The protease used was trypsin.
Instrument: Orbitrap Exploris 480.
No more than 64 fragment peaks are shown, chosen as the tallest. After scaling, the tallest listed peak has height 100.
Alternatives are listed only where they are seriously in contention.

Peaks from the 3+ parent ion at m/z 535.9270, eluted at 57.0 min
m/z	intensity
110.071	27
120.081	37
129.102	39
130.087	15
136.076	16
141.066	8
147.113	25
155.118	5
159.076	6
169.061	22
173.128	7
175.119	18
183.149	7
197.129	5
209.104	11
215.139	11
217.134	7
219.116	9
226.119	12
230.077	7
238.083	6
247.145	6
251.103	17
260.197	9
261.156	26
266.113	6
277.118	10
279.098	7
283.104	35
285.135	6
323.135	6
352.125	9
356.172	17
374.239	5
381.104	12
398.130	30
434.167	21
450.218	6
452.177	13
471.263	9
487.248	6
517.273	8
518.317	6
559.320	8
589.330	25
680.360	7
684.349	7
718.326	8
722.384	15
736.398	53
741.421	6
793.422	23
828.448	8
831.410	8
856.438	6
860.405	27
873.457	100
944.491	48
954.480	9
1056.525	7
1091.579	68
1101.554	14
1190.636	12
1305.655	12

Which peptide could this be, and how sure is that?
EGNDVFAHFSQINK
Chance of being right: 99%
Also possible: none in contention

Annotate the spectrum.
110.071 is imm(H) | 120.081 is imm(F) | 129.102 is y1-H2O | 130.087 is y1-NH3 | 147.113 is y1 | 159.076 is a2 | 169.061 is b2-H2O | 209.104 is internal AH | 230.077 is internal ND | 247.145 is internal VF | 261.156 is y2 | 283.104 is b3-H2O | 285.135 is internal HF | 356.172 is internal FAH | 374.239 is y3 | 398.130 is b4-H2O | 589.330 is y5 | 736.398 is y6 | 856.438 is y7-NH3 | 873.457 is y7 | 944.491 is y8 | 1190.636 is y10 | 1305.655 is y11

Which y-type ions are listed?
y1, y2, y3, y5, y6, y7, y8, y10 and y11.

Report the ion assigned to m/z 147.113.
Ion: y1. m/z: 147.113. Corresponds to the last residue (K), charge 1+.